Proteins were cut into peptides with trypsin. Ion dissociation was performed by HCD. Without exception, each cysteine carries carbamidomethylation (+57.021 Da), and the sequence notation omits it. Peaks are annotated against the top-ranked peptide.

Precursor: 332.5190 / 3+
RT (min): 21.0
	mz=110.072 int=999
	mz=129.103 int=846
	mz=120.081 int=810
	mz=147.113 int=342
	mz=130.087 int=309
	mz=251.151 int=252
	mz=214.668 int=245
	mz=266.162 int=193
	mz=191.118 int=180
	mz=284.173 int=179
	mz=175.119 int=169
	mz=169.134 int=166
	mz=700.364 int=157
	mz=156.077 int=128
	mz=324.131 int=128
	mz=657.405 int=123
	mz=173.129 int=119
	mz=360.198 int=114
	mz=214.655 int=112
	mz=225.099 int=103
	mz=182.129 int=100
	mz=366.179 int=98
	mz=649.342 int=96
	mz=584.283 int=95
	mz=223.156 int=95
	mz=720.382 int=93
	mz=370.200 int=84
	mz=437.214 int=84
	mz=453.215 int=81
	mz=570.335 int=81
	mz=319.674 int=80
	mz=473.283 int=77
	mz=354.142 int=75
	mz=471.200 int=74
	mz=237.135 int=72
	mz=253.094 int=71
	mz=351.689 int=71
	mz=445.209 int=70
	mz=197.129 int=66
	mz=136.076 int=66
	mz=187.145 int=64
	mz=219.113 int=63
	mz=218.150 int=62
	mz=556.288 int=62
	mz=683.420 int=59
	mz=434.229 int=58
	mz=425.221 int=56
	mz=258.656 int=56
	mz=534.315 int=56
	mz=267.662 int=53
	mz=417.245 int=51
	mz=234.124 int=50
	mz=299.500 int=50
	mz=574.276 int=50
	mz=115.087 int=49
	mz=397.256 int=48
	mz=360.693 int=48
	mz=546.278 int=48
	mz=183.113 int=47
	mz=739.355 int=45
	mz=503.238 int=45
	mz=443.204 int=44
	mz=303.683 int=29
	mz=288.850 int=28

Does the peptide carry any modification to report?
The answer is no.

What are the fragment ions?
147.113 [y1]; 284.173 [y2]; 397.256 [y3]; 534.315 [y4]; 267.662 [y4(2+)]; 649.342 [y5]; 720.382 [y6]; 360.693 [y6(2+)]; 434.229 [y7(2+)]; 425.221 [b7(2+)]; 129.103 [y1-H2O]; 130.087 [y1-NH3]; 266.162 [y2-H2O]; 351.689 [y6-H2O(2+)]; 445.209 [b4-NH3]; 324.131 [internal ADH]; 366.179 [internal DHL]; 437.214 [internal ADHL]; 471.200 [internal FADH]; 503.238 [internal DHLH]; 110.072 [imm. H]; 120.081 [imm. F]

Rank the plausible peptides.
- KFADHLHK | 99%

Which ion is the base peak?
The peak at m/z 110.072 is assigned to imm. H, which represents the immonium ion of histidine.

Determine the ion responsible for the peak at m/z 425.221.
That's b7(2+) at m/z 425.221, in other words the first 7 residues (KFADHLH), charge 2+.